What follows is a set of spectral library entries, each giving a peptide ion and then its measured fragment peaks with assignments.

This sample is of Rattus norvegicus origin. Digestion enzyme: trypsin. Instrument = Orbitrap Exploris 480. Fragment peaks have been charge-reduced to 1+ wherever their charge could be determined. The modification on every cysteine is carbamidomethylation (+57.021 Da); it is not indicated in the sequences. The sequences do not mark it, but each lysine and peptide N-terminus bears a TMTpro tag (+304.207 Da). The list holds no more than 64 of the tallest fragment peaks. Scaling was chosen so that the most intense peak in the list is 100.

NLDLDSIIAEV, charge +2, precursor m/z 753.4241
(110.07 17)
(117.64 7)
(118.09 10) = y1+
(135.75 7)
(154.40 7)
(159.23 7)
(163.81 7)
(183.11 7)
(185.96 7)
(194.11 8)
(194.63 7)
(201.09 19) = internal AE
(227.02 7)
(227.08 100)
(229.05 8)
(229.12 35) = y2-H2O+
(229.27 7)
(236.11 8)
(249.43 8)
(332.88 8)
(373.75 8)
(432.80 9)
(457.71 8)
(464.76 7)
(517.72 8)
(532.34 10) = b2+
(604.56 8)
(647.37 79) = b3+
(712.50 8)
(735.65 8)
(760.45 20) = b4+
(765.76 8)
(839.07 8)
(875.48 35) = b5+
(944.50 63) = b6-H2O+
(962.51 85) = b6+
(1075.59 8) = b7+
(1330.80 8)
P(correct): 99%

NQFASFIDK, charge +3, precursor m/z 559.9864
(110.07 5)
(117.91 1)
(118.58 1)
(120.08 100) = Imm-F
(124.63 1)
(136.08 7)
(143.92 2)
(148.19 1)
(148.56 1)
(202.20 1)
(207.11 7) = internal SF-CO
(211.87 1)
(222.15 1)
(227.08 12)
(230.08 1)
(230.17 6)
(233.16 3)
(234.49 2)
(235.11 1) = internal SF
(246.16 4)
(260.16 2)
(265.65 1)
(288.13 2)
(291.35 1)
(305.21 7) = whole tag
(316.67 1)
(321.21 3)
(323.22 1)
(325.18 3)
(331.31 1)
(342.23 2)
(347.70 3)
(368.92 1)
(369.26 2)
(388.29 3)
(418.22 2)
(418.30 2)
(419.26 12) = b1+
(436.28 6)
(451.32 23) = y1+
(461.30 2)
(491.28 1)
(501.03 2)
(509.85 2)
(517.31 4)
(519.32 6) = a2+
(547.31 65) = b2+
(566.34 46) = y2+
(660.28 2)
(667.39 4)
(679.43 18) = y3+
(694.38 15) = b3+
(765.42 9) = b4+
(785.41 4)
(826.50 1) = y4+
(834.44 10) = b5-H2O+
(835.44 14)
(852.45 6) = b5+
(853.45 11)
(858.38 1)
(972.52 2)
(1000.52 3)
(1229.79 1)
P(correct): 99%

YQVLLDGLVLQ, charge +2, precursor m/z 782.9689
(114.17 7)
(116.40 6)
(119.73 7)
(147.08 40) = y1+
(227.08 100)
(260.16 27) = y2+
(298.04 8)
(348.71 7)
(596.33 22) = b2+
(649.71 7)
(695.40 73) = b3+
(808.49 67) = b4+
(892.31 8)
(1093.62 37) = b7+
(1206.70 11) = b8+
P(correct): 99%

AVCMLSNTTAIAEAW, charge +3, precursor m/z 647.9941
(116.02 2)
(144.08 2)
(146.06 8)
(155.08 2) = internal TA-H2O
(157.13 3) = internal AI-CO
(159.09 24) = Imm-W
(173.09 5) = internal TA
(185.09 3)
(185.13 6) = internal AI
(187.09 2) = y1-H2O+
(188.07 100)
(201.09 10) = internal AE
(202.08 3) = internal SN
(205.10 46) = y1+
(216.10 2) = internal NT
(249.05 3)
(256.13 3)
(272.12 3) = internal AEA
(276.13 15) = y2+
(281.12 4)
(299.13 2)
(318.18 9)
(348.26 2) = a1+
(368.16 4)
(369.14 2)
(376.25 14) = b1+
(383.70 6)
(395.16 2)
(451.32 3)
(457.20 3)
(474.75 2)
(475.32 25) = b2+
(483.76 7)
(531.77 2)
(544.34 9)
(552.27 2)
(556.20 3)
(568.30 3)
(569.29 2)
(573.29 2)
(591.30 11)
(607.35 3) = a3+
(614.81 4)
(615.30 3)
(624.31 8)
(634.35 4)
(635.35 43) = b3+
(645.83 2)
(659.33 5)
(668.34 3)
(675.38 7)
(738.39 5) = a4+
(761.44 3)
(765.39 4)
(766.39 55) = b4+
(851.48 3) = a5+
(879.47 46) = b5+
(948.49 6) = b6-H2O+
(966.50 16) = b6+
(1062.54 2) = b7-H2O+
(1080.55 5) = b7+
(1163.58 13) = b8-H2O+
(1245.62 16)
(1263.63 5)
P(correct): 99%